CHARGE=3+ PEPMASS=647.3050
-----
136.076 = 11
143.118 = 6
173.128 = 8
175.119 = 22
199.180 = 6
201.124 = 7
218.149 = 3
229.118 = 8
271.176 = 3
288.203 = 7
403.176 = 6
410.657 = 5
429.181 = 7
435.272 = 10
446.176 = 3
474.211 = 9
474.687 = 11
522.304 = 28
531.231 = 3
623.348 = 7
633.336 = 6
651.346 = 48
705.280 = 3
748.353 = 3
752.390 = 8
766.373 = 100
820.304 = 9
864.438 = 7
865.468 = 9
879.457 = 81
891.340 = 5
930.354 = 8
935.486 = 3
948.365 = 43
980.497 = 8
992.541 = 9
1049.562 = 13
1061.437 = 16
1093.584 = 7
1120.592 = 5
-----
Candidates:
1. C(cam)K(gg)AC(cam)ADAGLLDESFLR (99%)
Modifications: carbamidomethylation on C1, a diglycine remnant of ubiquitin on K2 and carbamidomethylation on C4
Elemental formula: C80H130N24O28S2
Calculated mass: 1938.8928 Da
Bond coverage: 13 of 15
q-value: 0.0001
Residues the ladder does not order: C1-K2, C4-A5
Fragment annotation:
- y1, 175.119
- y2, 288.203
- y3, 435.272
- y4, 522.304
- y5, 651.346
- y6, 766.373
- y7, 879.457
- y8, 992.541
- y9, 1049.562
- y10, 1120.592
- b2, 403.176
- b3, 474.211
- b5, 705.280
- b6, 820.304
- b6^2+, 410.657
- b7, 891.340
- b7^2+, 446.176
- b8, 948.365
- b8^2+, 474.687
- b9^2+, 531.231
- y2-NH3, 271.176
- y5-H2O, 633.336
- b8-H2O, 930.354
- int LD-CO, 201.124
- int LD, 229.118

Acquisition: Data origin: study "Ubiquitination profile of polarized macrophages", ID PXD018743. The sample is from Mus musculus. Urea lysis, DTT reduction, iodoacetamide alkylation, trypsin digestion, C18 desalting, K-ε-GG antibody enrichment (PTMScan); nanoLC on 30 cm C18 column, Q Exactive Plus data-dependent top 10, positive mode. Experimental condition: material: macrophages; treatment: interleukin-4; extract: K-ε-GG ubiquitin remnant peptide enrichment. The digesting enzyme was trypsin. Fragmentation used: HCD.